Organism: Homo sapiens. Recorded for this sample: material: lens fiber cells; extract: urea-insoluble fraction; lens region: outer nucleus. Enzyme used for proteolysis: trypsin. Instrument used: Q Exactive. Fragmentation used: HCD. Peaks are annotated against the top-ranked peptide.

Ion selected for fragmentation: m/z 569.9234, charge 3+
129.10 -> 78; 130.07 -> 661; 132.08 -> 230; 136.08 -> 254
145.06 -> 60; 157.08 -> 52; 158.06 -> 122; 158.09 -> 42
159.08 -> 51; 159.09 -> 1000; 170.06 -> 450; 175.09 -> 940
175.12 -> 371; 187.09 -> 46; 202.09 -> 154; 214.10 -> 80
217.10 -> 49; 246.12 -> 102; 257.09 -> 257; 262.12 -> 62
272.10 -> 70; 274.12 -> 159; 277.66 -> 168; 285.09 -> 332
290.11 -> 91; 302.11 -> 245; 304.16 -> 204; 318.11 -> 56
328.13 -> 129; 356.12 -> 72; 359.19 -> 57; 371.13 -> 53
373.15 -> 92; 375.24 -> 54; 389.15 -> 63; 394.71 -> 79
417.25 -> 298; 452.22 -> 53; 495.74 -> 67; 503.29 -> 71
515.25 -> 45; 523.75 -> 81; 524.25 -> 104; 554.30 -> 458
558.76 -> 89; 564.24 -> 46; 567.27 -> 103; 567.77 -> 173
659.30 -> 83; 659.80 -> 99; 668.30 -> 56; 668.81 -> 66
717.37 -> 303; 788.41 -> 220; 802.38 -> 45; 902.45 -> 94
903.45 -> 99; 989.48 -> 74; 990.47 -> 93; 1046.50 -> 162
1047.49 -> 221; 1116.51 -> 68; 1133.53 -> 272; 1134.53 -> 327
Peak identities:
136.08  imm. Y
145.06  int SG
158.09  y1-NH3
159.09  imm. W
175.12  y1
262.12  int W[Oxidation]S-CO
272.10  int W[Oxidation]S-H2O
274.12  a2
277.66  y4^2
290.11  int W[Oxidation]S
302.11  b2
304.16  y2
359.19  y5^2
373.15  b3
389.15  int DAW[Oxidation]
394.71  y6^2
417.25  y3
523.75  y9^2
554.30  y4
558.76  y10-NH3^2
564.24  precursor-NH3^3
567.27  y10^2
659.30  y11-H2O^2
659.80  y11-NH3^2
668.30  y11^2
668.81  y11^2 iso1
717.37  y5
788.41  y6
902.45  y7
903.45  y7 iso1
989.48  y8
1046.50  y9
1116.51  y10-NH3
1133.53  y10
1134.53  y10 iso1
Candidates: {"WDAW[Oxidation]SGSNAYHIER": "90%"}
Modifications: oxidation on W4; Share of listed intensity explained: 55%; Protein: Beta-crystallin A3 (CRYBA1, P05813); Protein's organism: Homo sapiens; Observed mass: 1706.748 Da